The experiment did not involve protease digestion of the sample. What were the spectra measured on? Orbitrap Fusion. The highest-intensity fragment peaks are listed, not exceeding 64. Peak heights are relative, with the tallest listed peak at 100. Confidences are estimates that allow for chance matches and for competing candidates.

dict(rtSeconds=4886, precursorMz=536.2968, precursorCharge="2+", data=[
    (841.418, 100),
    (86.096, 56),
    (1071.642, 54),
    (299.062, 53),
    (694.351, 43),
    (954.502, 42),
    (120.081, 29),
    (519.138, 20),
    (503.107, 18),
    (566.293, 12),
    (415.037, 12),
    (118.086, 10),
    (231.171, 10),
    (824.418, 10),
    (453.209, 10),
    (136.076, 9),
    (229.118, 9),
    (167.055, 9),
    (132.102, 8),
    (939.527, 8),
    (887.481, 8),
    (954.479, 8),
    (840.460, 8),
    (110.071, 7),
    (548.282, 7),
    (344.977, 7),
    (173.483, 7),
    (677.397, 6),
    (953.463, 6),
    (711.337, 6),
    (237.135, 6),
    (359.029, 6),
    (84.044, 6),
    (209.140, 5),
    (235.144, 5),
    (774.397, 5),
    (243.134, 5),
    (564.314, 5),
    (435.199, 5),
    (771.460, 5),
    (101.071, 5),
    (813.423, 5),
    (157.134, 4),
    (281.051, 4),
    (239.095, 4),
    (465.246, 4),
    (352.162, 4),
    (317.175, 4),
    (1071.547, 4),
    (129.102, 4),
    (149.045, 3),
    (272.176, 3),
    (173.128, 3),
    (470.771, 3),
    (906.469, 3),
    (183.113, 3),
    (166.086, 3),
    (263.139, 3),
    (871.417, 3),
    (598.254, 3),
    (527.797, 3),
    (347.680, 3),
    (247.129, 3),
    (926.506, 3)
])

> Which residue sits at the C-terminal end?
That is valine (V).

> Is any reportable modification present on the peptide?
None to report.

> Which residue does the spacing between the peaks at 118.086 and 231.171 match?
gap=113.085; residue=leucine or isoleucine (L/I); residue mass=113.084

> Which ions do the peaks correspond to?
Q-NH3 immonium: 84.04
L/I immonium: 86.10
Q immonium: 101.07
H immonium: 110.07
y1: 118.09
F immonium: 120.08
a2: 209.14
y2: 231.17
b2: 237.14
b6++: 347.68
b3: 352.16
b4-H2O: 435.20
b4: 453.21
b5-H2O: 548.28
b5: 566.29
b6: 694.35
a7: 813.42
b7: 841.42
a8: 926.51
b8: 954.50

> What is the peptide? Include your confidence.
  HVDTIQFLV 99%

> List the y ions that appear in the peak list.
y1 and y2.

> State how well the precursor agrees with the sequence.
Calculation gives m/z 536.2953, hence an error of +2.8 ppm.

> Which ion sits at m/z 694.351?
mz=694.351; ion=b6; description=the first 6 residues (HVDTIQ), charge 1+

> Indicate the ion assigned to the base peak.
Peak at m/z 841.418, assigned b7: the first 7 residues (HVDTIQF), charge 1+.